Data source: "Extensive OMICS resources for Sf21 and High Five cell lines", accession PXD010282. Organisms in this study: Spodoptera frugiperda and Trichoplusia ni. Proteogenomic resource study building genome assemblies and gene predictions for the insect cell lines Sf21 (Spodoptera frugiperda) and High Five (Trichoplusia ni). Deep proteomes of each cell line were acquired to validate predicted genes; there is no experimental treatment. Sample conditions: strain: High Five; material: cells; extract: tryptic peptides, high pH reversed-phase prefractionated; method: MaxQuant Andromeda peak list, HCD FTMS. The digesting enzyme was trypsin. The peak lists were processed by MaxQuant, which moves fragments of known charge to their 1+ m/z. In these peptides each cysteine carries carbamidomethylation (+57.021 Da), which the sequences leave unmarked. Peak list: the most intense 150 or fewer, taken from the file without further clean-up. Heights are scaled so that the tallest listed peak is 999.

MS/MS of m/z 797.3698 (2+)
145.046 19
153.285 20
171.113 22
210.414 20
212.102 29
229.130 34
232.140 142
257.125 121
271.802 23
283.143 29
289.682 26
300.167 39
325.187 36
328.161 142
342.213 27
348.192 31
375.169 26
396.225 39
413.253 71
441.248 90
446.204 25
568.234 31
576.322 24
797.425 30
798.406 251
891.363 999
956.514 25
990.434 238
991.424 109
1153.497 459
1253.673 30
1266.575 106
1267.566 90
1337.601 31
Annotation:
  232.140 y2 +GR
  891.363 y8
  990.434 y9 +V
  1153.497 y10 +Y
  1266.575 y11 +L
  1337.601 y12 +A
  257.125 b4
  328.161 b5 +A
  441.248 b6 +L
  229.130 a4
  300.167 a5
  413.253 a6
  348.192 int. ALY
Possible identities:
* AGGAALYVPECTGDGR, probability 90%
Mods: only the fixed ones
Calculated monoisotopic mass: 1592.7253 Da
Mass error: -0.2 ppm
Bonds covered: 6 of 15
Neutral mass: 1592.725 Da
Residues the ladder does not order: A1-A4, P9-D14, G15-R16